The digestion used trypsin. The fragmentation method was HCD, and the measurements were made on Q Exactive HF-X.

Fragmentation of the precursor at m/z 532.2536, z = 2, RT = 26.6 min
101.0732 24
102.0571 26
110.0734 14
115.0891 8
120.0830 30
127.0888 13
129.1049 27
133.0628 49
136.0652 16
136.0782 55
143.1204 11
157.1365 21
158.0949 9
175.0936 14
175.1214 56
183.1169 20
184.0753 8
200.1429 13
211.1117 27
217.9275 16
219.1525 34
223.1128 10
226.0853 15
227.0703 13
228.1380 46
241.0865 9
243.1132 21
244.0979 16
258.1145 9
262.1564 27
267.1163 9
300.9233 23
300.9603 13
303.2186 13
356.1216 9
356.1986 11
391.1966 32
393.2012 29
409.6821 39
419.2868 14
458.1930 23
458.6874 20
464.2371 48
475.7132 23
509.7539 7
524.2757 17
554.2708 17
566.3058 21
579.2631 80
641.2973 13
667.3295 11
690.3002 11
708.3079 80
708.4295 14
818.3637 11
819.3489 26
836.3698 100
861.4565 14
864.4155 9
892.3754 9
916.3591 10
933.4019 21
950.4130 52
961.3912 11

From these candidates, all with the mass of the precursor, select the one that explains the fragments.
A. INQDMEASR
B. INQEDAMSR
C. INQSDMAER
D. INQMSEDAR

The peptide is INQEDAMSR (B). Matched ions (b and y): 6 for A, 8 for B, 6 for C and 6 for D.

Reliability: 0.99
Peak identities: 175.1214 (y1 +R), 262.1564 (y2 +S), 393.2012 (y3 +M), 464.2371 (y4 +A), 579.2631 (y5 +D), 708.3079 (y6 +E), 836.3698 (y7 +Q), 950.4130 (y8 +N), 475.7132 (y8++), 228.1380 (b2 +IN), 356.1986 (b3 +Q), 158.0949 (y1-NH3), 690.3002 (y6-H2O), 818.3637 (y7-H2O), 819.3489 (y7-NH3), 409.6821 (y7-H2O++), 211.1117 (b2-NH3), 200.1429 (a2), 101.0732 (Imm-Q), 102.0571 (Imm-E)